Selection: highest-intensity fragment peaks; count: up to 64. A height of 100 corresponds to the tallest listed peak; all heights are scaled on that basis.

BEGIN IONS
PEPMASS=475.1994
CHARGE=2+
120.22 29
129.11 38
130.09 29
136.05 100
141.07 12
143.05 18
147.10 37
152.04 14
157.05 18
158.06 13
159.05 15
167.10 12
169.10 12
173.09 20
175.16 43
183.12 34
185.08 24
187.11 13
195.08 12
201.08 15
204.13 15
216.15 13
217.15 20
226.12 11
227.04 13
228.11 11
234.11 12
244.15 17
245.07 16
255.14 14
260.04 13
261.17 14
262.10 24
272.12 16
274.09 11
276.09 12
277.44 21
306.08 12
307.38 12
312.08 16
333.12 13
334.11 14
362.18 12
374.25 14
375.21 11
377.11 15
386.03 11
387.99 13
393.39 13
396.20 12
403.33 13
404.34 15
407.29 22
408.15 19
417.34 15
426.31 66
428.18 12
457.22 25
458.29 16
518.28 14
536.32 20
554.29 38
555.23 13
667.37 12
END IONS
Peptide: ANLDGS[+79.9663]HR
Match confidence: 0.75
Not ruled out: WFTSS[+79.9663]NK (0.05)
Different peptides fit this precursor.
Ion assignments, taking the likeliest candidate: 169.10 -> b2-NH3 | 175.16 -> y1 | 312.08 -> y2 | 396.20 -> b4-H2O | 426.31 -> prec-H3PO4++ | 536.32 -> y4

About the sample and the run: The biological source of the sample is Mus musculus. Measurements were performed with Orbitrap Fusion Lumos as the instrument. Fragments were measured at unit resolution, so match them within 0.5 m/z.